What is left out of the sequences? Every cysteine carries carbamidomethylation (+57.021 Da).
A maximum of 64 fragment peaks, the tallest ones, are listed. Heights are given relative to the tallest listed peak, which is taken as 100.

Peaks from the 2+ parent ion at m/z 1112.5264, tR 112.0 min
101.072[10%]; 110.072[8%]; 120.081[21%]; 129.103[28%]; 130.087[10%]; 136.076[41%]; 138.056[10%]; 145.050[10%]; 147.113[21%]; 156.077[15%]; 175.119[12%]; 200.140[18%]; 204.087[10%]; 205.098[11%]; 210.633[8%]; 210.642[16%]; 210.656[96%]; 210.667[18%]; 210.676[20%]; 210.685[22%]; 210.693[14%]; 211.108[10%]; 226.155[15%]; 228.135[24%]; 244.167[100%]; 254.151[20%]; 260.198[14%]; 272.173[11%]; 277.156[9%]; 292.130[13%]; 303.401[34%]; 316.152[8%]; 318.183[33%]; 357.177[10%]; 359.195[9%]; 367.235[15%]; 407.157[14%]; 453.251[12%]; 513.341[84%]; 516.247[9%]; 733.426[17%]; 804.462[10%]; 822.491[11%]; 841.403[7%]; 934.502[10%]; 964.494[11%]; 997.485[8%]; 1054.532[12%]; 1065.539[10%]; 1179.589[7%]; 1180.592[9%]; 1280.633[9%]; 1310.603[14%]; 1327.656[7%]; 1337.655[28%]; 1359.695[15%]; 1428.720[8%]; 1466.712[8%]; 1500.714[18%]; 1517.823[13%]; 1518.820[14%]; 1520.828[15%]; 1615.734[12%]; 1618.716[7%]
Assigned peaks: immonium Q 101.072 | immonium F 120.081 | y1-H2O 129.103 | y1-NH3 130.087 | immonium Y 136.076 | y1 147.113 | b2 205.098 | internal PGV 254.151 | y2 260.198 | internal AGY 292.130 | b3 318.183 | internal PGVI 367.235 | internal YQD 407.157 | y5 513.341 | y7 733.426 | y8 804.462 | y9 964.494 | y10 1065.539 | y11 1179.589 | y11 isotope 1180.592 | y12 1280.633 | y13 1337.655 | y14 1500.714 | y15 1615.734
Suggested sequence: FGLYQDYGTNTCAGYPGVIK, probability 99%
Molecular formula: C101H146N24O31S
Share of listed intensity explained: 41%
Backbone bonds with an ion: 14 of 19
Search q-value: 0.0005
From protein: Alpha-galactosidase (CT24026, Q7K127)
Position in protein: 124-143
Organism: Drosophila melanogaster
Measured neutral mass: 2223.038 Da
Stretches of unproven order: F1-G2, Y4-Q5, G14-Y15, P16-V18

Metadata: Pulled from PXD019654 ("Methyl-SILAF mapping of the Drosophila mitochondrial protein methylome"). The sample originates from Drosophila melanogaster. The protein sample was treated with trypsin for digestion. The technique used to fragment the peptides was HCD.